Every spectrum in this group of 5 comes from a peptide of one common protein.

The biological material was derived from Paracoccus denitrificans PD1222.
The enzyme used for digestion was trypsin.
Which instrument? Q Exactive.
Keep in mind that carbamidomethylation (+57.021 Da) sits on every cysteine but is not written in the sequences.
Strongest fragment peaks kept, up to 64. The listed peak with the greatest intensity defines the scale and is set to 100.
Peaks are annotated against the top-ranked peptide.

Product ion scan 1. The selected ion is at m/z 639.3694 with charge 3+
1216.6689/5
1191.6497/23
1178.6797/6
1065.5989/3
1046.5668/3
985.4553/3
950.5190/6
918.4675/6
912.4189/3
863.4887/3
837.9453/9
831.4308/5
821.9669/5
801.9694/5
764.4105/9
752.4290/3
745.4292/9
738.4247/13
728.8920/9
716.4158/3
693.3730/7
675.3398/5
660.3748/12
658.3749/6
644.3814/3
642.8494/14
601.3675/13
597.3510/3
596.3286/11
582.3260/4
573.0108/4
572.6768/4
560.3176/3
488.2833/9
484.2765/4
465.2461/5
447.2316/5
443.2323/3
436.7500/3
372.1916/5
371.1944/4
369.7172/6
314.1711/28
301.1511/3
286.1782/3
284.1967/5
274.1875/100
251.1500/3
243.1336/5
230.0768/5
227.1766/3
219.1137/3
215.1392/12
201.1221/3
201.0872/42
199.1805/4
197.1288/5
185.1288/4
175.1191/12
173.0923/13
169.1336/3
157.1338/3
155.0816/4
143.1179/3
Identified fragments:
175.1191 y1
274.1875 y2
488.2833 y4
601.3675 y5
738.4247 y6
369.7172 y6++
1191.6497 y10
596.3286 y10++
660.3748 y11++
745.4292 y13++
801.9694 y14++
572.6768 y15+++
201.0872 b2
314.1711 b3
484.2765 b5
1065.5989 b10
1178.6797 b11
658.3749 b12++
821.9669 b15++
372.1916 y3-NH3
173.0923 a2
286.1782 a3
199.1805 LL-CO internal
215.1392 EL-CO internal
227.1766 LL internal
243.1336 EL internal
251.1500 IH internal
284.1967 LLG internal
465.2461 HIVD internal
573.0108 y15+++ M+1
Proposed peptides:
  AELLGIKPENIHIVDVR (99%)
Likely also present: GGDVSFVVEELK, charge 2, m/z 639.83; its peaks: b3 230.0768, y6 716.4158, y7 863.4887, y8 950.5190

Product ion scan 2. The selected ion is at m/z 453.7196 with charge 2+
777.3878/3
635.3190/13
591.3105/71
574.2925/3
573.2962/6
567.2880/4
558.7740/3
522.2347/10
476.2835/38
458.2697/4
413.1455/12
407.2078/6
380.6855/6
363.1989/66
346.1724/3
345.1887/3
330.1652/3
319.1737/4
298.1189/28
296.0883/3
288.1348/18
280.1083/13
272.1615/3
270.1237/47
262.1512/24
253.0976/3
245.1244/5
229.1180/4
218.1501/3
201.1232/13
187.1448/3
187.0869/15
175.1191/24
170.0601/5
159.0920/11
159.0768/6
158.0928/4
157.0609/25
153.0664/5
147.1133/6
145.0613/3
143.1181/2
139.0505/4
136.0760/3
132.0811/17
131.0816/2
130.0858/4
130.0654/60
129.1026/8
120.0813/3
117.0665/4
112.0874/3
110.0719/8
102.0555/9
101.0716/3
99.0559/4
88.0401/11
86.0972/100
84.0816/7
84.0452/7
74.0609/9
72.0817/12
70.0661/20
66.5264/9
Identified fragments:
175.1191 y1
262.1512 y2
363.1989 y3
476.2835 y4
591.3105 y5
777.3878 y6
158.0928 y1-NH3
245.1244 y2-NH3
345.1887 y3-H2O
346.1724 y3-NH3
458.2697 y4-H2O
573.2962 y5-H2O
380.6855 y6-NH3++
298.1189 b2-H2O
413.1455 b3-H2O
102.0555 a1
288.1348 a2
201.1232 DL-CO internal
229.1180 DL internal
330.1652 DLT internal
74.0609 T immonium
84.0452 E-H2O immonium
86.0972 L/I immonium
88.0401 D immonium
112.0874 R-NH3 immonium
159.0920 W immonium
Proposed peptides:
  EWDLTSR (99%)
Likely also present: TGIIDTMR, charge 2, m/z 453.74; its peaks: b2 159.0768, b3 272.1615, y3 407.2078, y4 522.2347, y5 635.3190

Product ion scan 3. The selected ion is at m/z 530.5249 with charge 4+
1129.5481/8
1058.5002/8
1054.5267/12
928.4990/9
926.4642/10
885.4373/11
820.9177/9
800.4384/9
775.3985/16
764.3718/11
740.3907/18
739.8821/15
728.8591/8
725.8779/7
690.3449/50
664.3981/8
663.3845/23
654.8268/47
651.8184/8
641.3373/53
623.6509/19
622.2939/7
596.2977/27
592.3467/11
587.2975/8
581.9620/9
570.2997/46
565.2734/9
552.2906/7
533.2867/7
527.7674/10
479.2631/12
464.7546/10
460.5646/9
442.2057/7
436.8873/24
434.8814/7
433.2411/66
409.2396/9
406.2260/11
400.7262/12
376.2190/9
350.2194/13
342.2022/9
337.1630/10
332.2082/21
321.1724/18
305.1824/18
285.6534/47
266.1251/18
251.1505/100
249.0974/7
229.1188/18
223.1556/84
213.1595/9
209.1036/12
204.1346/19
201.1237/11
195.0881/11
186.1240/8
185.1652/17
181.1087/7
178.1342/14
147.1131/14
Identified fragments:
147.1131 y1
204.1346 y2
305.1824 y3
376.2190 y4
433.2411 y5
570.2997 y6
285.6534 y6++
641.3373 y7
321.1724 y7++
406.2260 y9++
926.4642 y10
1054.5267 y12
527.7674 y12++
596.2977 y13++
728.8591 y15++
764.3718 y16++
820.9177 y17++
885.4373 y18++
623.6509 y19+++
251.1505 b2
350.2194 b3
479.2631 b4
592.3467 b5
663.3845 b6
800.4384 b7
400.7262 b7++
928.4990 b8
464.7546 b8++
533.2867 b9++
654.8268 b12++
436.8873 b12+++
690.3449 b13++
460.5646 b13+++
739.8821 b14++
775.3985 b15++
581.9620 b17+++
186.1240 y2-H2O
552.2906 y6-H2O
587.2975 y13-H2O++
651.8184 y14-NH3++
332.2082 b3-H2O
223.1556 a2
181.1087 AH-CO internal
185.1652 LV-CO internal
195.0881 HG internal
201.1237 VE-CO internal
209.1036 AH internal
213.1595 LV internal
229.1188 VE internal
266.1251 HQ internal
337.1630 AHQ internal
342.2022 LVE internal
Proposed peptides:
  HLVEIAHQHGADAVAHGATGK (99%)

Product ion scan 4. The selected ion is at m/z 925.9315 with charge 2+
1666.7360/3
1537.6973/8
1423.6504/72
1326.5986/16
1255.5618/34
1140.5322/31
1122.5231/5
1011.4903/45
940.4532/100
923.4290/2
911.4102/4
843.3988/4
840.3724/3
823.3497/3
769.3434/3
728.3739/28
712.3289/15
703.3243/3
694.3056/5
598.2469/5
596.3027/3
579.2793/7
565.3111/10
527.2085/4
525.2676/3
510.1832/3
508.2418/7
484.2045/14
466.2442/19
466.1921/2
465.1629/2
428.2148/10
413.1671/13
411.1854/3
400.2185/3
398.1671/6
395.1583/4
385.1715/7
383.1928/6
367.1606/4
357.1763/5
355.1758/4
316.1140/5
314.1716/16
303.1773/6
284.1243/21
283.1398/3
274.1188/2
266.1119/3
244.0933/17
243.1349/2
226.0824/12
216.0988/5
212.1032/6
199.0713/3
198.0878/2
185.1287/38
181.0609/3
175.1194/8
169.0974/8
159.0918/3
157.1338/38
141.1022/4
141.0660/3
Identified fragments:
175.1194 y1
303.1773 y2
466.2442 y3
565.3111 y4
728.3739 y5
843.3988 y6
940.4532 y7
1011.4903 y8
1140.5322 y9
1255.5618 y10
1326.5986 y11
1423.6504 y12
712.3289 y12++
1537.6973 y13
769.3434 y13++
1666.7360 y14
185.1287 b2
314.1716 b3
428.2148 b4
525.2676 b5
596.3027 b6
840.3724 b8
911.4102 b9
923.4290 y7-NH3
1122.5231 y9-H2O
703.3243 y12-H2O++
411.1854 b4-NH3
508.2418 b5-NH3
579.2793 b6-NH3
694.3056 b7-NH3
823.3497 b8-NH3
157.1338 a2
400.2185 a4
141.1022 PA-CO internal
169.0974 PA internal
212.1032 NP internal
216.0988 EN-CO internal
226.0824 EN-H2O internal
243.1349 LE internal
244.0933 EN internal
283.1398 NPA internal
284.1243 PAD internal
316.1140 ADE internal
357.1763 LEN internal
398.1671 NPAD internal
413.1671 PADE internal
484.2045 PADEA internal
Proposed peptides:
  ALENPADEAPDYVYQR (99%)

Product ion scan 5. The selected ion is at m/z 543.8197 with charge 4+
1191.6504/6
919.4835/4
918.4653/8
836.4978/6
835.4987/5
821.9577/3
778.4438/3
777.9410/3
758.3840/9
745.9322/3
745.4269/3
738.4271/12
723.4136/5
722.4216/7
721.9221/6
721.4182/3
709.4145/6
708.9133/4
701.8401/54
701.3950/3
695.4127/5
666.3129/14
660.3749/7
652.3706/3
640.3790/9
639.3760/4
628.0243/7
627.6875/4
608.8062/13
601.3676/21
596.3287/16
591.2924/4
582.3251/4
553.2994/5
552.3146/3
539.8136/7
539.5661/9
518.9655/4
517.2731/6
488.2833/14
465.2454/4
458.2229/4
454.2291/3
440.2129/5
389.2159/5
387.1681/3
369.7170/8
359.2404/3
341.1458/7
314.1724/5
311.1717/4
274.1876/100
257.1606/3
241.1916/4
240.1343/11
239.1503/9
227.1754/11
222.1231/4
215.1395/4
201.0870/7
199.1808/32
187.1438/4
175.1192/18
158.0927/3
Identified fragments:
175.1192 y1
274.1876 y2
389.2159 y3
488.2833 y4
601.3676 y5
738.4271 y6
369.7170 y6++
1191.6504 y10
596.3287 y10++
660.3749 y11++
745.4269 y13++
639.3760 y17+++
257.1606 b2
158.0927 y1-NH3
239.1503 b2-H2O
240.1343 b2-NH3
311.1717 b3-NH3
440.2129 b4-NH3
552.3146 b5-H2O
553.2994 b5-NH3
722.4216 b7-H2O
835.4987 b8-H2O
652.3706 b12-H2O++
708.9133 b13-H2O++
777.9410 b14-NH3++
539.5661 precursor-NH3++++
199.1808 LL-CO internal
201.0870 AE internal
227.1754 LL internal
314.1724 AEL internal
341.1458 PEN internal
454.2291 PENI internal
465.2454 HIVD internal
591.2924 PENIH internal
539.8136 precursor-NH3++++ M+1
709.4145 b13-H2O++ M+1
745.9322 y13++ M+1
778.4438 b14-NH3++ M+1
836.4978 b8-H2O M+1
Proposed peptides:
  QKAELLGIKPENIHIVDVR (99%)

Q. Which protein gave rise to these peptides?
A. Argininosuccinate synthase (argG, A1AZB7).

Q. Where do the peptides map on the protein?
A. QKAELLGIKPENIHIVDVR (51-69), AELLGIKPENIHIVDVR (53-69), HLVEIAHQHGADAVAHGATGK (105-125), EWDLTSR (151-157), ALENPADEAPDYVYQR (196-211).

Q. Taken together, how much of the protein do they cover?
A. They account for 63 of the protein's 408 residues (15%).